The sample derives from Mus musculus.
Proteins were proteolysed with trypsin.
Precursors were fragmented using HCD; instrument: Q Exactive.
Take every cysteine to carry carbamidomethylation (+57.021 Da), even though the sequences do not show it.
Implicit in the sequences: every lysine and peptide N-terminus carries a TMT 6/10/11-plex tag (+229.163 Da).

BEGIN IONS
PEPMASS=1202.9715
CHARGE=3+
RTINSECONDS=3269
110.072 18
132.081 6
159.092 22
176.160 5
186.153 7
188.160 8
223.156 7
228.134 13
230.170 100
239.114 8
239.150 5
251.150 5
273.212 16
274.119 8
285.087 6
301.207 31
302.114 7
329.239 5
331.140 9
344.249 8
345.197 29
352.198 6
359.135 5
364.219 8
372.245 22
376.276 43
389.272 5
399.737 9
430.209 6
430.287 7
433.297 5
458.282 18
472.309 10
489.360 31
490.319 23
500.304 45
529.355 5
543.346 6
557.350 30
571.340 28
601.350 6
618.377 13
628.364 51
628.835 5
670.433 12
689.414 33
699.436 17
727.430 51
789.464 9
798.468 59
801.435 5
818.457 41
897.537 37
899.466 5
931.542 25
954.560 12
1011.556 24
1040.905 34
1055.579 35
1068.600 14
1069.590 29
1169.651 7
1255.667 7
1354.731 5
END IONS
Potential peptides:
- AAQAGVAVGDWVLNIDGENAGSLTHIEAQNK, 0.99
Modified residues: only the fixed ones
Calculated mass: 3605.8844 Da
Mass error: +2.3 ppm
Explained intensity: 72%
Source protein: PDZ and LIM domain protein 7 (Pdlim7, Q3TJD7)
Organism: Mus musculus
Identified fragments: 230.17 (whole tag); 798.47 (b7); 628.36 (b5); 727.43 (b6); 500.30 (b3); 376.28 (y1); 818.46 (y5); 897.54 (b8); 689.41 (y4); 301.21 (b1); 1069.59 (b10); 571.34 (b4); 931.54 (y6); 490.32 (y2); 159.09 (imm(W)); 372.25 (b2); 110.07 (imm(H)); 699.44 (a6); 273.21 (a1); 1068.60 (y7); 228.13 (internal LN); 618.38 (y3); 954.56 (b9); 472.31 (a3); 344.25 (a2); 274.12 (internal DW-CO); 239.11 (internal TH); 1255.67 (b11); 302.11 (internal DW); 223.16 (internal HI-CO); 1169.65 (y8); 601.35 (y3-NH3); 543.35 (a4); 352.20 (internal LTH); 801.44 (y5-NH3); 1354.73 (b12); 359.14 (internal GDW); 251.15 (internal HI); 899.47 (y15(2+))